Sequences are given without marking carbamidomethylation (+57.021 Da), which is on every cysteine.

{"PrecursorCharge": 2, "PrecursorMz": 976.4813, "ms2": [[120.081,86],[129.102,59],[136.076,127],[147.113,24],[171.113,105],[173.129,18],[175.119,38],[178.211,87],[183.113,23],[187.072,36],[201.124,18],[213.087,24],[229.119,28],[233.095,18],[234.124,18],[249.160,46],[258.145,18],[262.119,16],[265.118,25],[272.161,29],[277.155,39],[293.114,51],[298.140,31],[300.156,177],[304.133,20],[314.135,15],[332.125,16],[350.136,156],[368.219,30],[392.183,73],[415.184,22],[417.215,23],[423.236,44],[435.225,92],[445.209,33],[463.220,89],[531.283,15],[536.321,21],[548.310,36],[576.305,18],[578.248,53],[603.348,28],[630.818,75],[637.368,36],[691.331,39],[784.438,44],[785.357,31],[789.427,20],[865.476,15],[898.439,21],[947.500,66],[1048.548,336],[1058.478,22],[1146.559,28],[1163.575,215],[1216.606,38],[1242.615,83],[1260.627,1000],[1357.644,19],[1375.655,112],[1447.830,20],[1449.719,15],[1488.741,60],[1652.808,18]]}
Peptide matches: none found
Observed mass: 1950.948 Da

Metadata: Material from Borreliella burgdorferi was analysed. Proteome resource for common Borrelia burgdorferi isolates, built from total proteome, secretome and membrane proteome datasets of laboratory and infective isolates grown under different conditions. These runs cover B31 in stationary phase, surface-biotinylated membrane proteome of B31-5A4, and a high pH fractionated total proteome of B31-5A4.